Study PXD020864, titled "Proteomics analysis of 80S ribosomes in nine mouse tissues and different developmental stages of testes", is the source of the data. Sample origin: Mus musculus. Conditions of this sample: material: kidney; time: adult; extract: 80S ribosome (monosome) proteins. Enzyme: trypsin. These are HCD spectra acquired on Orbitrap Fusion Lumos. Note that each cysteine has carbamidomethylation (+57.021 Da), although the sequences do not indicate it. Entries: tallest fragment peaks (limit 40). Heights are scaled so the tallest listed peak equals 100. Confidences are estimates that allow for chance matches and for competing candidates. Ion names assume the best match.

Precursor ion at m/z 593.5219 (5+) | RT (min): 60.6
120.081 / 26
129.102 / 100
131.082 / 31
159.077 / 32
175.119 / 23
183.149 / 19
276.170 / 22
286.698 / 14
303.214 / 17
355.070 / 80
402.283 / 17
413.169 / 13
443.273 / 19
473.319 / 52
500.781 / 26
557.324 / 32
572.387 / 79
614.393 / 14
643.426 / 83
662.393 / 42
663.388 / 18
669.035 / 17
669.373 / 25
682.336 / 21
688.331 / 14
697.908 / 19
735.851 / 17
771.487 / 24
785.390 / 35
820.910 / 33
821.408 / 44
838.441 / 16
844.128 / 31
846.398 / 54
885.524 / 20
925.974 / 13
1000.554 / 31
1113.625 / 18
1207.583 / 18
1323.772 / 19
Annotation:
y1: 175.119
y2: 303.214
y3: 402.283
y4: 473.319
y5: 572.387
y5(2+): 286.698
y6: 643.426
y7: 771.487
y8: 885.524
y8(2+): 443.273
y9: 1000.554
y9(2+): 500.781
y10: 1113.625
y10(2+): 557.324
y12: 1323.772
y12(2+): 662.393
y13(2+): 697.908
y18(3+): 669.035
y23(3+): 844.128
b2: 159.077
b8: 846.398
b13(2+): 735.851
b14(2+): 785.390
b15(2+): 820.910
b17(2+): 925.974
a2: 131.082
int FK: 276.170
int PAED: 413.169
immonium F: 120.081
y18(3+)+i: 669.373
b15(2+)+i: 821.408
Call: ASFKPAEDLCTLHVAPILDNQAVAVKR, firm
Elemental formula: C131H215N37O39S
Mass error: +1.1 ppm
Cleavages seen: 17 of 26
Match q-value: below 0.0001
Taxon: Mus musculus
Observed mass: 2962.573 Da